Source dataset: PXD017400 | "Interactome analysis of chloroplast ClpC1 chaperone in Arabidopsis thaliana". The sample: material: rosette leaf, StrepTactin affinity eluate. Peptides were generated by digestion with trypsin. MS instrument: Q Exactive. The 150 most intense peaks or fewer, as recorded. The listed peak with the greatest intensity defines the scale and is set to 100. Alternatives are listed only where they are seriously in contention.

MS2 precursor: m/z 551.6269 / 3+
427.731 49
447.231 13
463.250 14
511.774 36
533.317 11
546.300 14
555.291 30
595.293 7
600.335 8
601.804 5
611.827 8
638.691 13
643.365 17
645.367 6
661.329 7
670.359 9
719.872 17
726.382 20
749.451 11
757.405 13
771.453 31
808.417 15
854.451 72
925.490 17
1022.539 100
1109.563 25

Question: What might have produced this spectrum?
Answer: TITDLSPAPSHGSTLR (firm)

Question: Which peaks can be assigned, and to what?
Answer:
427.731,y8++
463.250,y9++
511.774,y10++
555.291,y11++
611.827,y12++
670.359,y6
719.872,y14++
757.405,y7
854.451,y8
925.490,y9
1022.539,y10
1109.563,y11